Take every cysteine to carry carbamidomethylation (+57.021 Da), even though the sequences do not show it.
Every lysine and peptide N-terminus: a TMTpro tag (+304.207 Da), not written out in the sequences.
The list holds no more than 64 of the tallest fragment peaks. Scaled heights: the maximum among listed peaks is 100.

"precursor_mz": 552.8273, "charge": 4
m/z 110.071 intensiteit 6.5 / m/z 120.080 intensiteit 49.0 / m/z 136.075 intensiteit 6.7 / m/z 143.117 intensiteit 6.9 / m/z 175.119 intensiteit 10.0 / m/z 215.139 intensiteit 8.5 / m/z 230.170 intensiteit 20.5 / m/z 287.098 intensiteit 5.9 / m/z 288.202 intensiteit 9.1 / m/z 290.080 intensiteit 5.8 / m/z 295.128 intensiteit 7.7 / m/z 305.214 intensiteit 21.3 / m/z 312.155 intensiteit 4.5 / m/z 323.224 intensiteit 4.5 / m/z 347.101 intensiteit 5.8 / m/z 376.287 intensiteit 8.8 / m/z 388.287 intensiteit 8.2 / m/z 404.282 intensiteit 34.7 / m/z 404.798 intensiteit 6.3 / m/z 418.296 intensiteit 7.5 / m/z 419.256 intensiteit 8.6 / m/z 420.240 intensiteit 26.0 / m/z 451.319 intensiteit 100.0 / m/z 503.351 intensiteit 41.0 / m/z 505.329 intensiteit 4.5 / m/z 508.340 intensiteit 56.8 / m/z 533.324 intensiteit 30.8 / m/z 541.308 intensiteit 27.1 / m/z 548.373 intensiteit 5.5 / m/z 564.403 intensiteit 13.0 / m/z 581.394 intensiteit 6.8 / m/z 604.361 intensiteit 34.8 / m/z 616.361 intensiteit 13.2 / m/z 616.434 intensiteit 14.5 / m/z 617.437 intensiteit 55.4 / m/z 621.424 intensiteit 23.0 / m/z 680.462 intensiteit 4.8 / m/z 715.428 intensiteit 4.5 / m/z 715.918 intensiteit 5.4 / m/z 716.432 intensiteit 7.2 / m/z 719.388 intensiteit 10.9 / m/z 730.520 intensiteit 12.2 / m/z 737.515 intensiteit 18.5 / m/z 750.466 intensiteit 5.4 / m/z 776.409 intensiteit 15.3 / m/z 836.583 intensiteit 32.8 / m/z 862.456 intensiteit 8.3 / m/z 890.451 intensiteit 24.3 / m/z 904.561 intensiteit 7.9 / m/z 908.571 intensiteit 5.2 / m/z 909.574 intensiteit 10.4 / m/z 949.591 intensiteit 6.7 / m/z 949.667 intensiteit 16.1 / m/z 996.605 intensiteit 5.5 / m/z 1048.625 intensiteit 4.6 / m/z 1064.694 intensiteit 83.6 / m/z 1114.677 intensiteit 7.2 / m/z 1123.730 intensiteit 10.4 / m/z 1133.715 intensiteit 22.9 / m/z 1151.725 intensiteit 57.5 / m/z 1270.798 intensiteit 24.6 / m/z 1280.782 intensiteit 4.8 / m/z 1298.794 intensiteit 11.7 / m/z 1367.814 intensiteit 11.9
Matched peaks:
451.32 → y1 +K
564.40 → y2 +L
621.42 → y3 +G
750.47 → y4 +E
737.52 → b1 +K
836.58 → b2 +V
949.67 → b3 +L
1064.69 → b4 +D
1151.73 → b5 +S
1298.79 → b6 +F
1133.72 → b5-H2O
1280.78 → b6-H2O
1123.73 → a5
1270.80 → a6
347.10 → internal-CEG
120.08 → F immonium
305.21 → intact tag
Possible peptides:
1) KVLDSFCEGLK (99%)
Molecular formula: C81[13C]21H169N17[15N]6O27S
Calculated monoisotopic mass: 2207.2806 Da
Intensity explained: 44%
From protein: Hemoglobin fetal subunit beta (P02081)
Taxon: Bos taurus
Residues the ladder does not order: none

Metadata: Taxon: Mus musculus. Sample details: material: chondrocytes; extract: total protein (unenriched); fraction: 03. The protein sample was treated with trypsin for digestion. Run on Orbitrap Fusion Lumos.